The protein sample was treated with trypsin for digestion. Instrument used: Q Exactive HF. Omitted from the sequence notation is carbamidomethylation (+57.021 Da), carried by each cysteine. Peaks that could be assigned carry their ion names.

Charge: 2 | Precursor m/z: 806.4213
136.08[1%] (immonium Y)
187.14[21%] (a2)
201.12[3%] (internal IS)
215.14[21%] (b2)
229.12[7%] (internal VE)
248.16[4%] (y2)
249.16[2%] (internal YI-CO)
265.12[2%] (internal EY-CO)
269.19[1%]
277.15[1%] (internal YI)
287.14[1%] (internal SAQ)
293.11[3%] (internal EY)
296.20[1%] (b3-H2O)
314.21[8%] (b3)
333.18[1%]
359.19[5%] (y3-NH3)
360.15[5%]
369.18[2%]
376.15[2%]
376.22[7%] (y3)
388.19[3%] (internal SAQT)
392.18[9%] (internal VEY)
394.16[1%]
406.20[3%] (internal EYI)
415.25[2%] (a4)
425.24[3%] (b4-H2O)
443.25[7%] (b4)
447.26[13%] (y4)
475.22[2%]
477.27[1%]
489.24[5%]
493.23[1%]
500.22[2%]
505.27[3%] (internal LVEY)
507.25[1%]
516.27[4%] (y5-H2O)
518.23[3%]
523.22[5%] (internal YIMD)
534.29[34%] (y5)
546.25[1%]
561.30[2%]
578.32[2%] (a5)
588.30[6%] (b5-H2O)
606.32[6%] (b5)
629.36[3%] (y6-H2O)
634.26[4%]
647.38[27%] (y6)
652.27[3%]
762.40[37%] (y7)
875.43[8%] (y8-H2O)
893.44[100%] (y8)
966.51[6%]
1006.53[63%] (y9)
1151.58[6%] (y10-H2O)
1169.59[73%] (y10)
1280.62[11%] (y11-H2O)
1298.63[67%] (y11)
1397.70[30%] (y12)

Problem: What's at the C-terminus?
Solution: K (lysine).

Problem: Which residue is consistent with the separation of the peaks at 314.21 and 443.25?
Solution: The distance between the peaks is 129.04, which fits the residue mass of glutamate (E), 129.04.

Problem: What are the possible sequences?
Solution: TLVEYIMDISAQTK (99%)

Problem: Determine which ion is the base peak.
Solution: mz=893.44; ion=y8; description=the last 8 residues (MDISAQTK), charge 1+

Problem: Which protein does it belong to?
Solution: Leucyl aminopeptidase LAP (TGVEG_290670, A0A125YKM7, Toxoplasma gondii), residues 766 to 779 (other genes whose proteins hold it: 1).